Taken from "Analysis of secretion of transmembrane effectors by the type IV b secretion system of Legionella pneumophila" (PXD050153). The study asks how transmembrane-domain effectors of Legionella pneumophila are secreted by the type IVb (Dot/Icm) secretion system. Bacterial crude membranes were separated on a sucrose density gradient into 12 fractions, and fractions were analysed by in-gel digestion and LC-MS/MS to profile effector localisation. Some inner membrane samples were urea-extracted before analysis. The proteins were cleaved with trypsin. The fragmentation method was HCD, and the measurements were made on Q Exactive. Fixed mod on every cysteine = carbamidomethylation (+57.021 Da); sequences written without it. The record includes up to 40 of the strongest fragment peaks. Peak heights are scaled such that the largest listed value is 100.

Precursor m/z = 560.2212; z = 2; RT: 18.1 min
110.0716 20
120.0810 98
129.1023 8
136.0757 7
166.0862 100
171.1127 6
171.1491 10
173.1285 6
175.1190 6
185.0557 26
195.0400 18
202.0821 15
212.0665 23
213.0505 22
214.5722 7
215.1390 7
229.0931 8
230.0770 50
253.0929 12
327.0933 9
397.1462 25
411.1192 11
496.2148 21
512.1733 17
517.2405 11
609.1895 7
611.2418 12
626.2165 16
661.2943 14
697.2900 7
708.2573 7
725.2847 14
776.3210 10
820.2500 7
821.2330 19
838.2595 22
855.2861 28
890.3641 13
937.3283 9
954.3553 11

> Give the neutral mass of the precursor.
1118.428 Da = 2 × (m/z − 1.00728).

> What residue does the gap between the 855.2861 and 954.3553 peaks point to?
Delta = 99.0692; match: valine (V) (residue mass 99.0684).

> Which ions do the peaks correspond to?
{"166.0862": "y1", "517.2405": "y4", "661.2943": "y6", "776.3210": "y7", "890.3641": "y8", "230.0770": "b2", "855.2861": "b8", "954.3553": "b9", "212.0665": "b2-H2O", "213.0505": "b2-NH3", "327.0933": "b3-NH3", "838.2595": "b8-NH3", "937.3283": "b9-NH3", "202.0821": "a2", "229.0931": "NN internal", "253.0929": "HD internal", "397.1462": "DGSH internal", "110.0716": "immonium H", "120.0810": "immonium F"}

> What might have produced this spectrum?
{"DNNDGSHDVF": "confident"}